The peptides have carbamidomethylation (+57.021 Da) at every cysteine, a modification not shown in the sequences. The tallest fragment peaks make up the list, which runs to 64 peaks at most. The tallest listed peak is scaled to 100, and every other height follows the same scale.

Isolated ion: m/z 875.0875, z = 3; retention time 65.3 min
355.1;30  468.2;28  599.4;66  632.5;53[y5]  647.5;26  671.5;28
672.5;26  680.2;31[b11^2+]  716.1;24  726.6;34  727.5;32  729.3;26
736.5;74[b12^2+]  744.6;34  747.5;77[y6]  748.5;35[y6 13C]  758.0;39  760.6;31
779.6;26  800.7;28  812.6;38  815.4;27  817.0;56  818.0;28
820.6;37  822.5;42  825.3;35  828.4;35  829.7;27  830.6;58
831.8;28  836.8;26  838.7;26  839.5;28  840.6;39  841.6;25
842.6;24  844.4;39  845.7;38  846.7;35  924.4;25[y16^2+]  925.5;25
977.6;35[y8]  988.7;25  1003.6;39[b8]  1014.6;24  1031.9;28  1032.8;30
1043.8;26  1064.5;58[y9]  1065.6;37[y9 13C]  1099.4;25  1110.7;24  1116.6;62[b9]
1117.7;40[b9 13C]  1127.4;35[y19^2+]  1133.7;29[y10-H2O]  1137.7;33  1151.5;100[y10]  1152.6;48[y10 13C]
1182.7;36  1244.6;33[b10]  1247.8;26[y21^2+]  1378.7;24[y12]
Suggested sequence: KLQEFENNLQNLSSDN(deam)DLEDKK via the M+1 peak (prob. 90%)
Explained intensity: 37% | Backbone bonds with an ion: 12 of 21 | Protein match: Protein GrpE (grpE, Q602D9) | Precursor neutral mass: 2622.241 Da (M+1 peak)

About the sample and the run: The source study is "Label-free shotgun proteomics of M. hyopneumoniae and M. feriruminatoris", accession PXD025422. Species listed for the study: Mesomycoplasma hyopneumoniae 232 and Mycoplasma feriruminatoris. Experimental condition: strain: 232; material: cells; medium: Hayflick medium without glucose with 0.5% sodium pyruvate; time: 48 h growth. The digestion used trypsin. Instrument: LTQ Orbitrap Velos, CID. Expect fragment mass errors of up to 0.5 m/z.